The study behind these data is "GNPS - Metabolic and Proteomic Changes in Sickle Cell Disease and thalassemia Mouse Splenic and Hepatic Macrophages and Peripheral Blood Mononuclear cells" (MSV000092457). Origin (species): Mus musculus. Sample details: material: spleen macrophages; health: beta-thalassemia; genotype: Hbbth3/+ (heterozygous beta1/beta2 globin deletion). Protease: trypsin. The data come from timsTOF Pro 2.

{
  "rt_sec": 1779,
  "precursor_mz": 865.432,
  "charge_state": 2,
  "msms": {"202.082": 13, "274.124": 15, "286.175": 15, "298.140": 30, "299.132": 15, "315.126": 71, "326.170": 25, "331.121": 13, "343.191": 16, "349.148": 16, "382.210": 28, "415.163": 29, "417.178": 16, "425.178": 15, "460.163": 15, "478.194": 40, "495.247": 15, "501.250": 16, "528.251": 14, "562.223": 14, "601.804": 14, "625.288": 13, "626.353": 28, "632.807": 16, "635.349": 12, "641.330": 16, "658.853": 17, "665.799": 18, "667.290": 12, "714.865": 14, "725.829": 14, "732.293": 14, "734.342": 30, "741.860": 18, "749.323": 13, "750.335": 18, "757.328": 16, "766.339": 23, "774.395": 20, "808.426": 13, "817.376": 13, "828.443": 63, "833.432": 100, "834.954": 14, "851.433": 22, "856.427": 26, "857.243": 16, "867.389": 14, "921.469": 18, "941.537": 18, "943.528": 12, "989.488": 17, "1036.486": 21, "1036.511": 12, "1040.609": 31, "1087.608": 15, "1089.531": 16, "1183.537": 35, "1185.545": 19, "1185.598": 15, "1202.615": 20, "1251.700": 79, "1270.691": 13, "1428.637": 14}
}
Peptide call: [Gln->pyro-Glu]-QVM[Oxidation]GLITHTDSPYIR 90%
Modified residues: cyclisation to pyroglutamate on the N-terminus and oxidation on M3
Calculated monoisotopic mass: 1728.8505 Da
Share of listed intensity explained: 20%
Backbone bonds with an ion: 5 of 14
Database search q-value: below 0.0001
Neutral mass: 1728.849 Da
Order taken from the database: Q1-G4, T7-H8, T9-D10, S11-R15
Peaks accounted for: b4 (415.163) | b5 (528.251) | y10^2 (601.804) | y5 (635.349) | b6 (641.330) | parent-CH4SO^2 (833.432) | y7 (851.433) | parent-H2O^2 (856.427) | y9 (1089.531) | y10-NH3 (1185.598) | y10 (1202.615)
Another precursor seems to contribute: NAEYPVNLPVEDIQK (2+, m/z 864.94): b3 (315.126) | b4 (478.194) | y7 (828.443) | y11 (1251.700)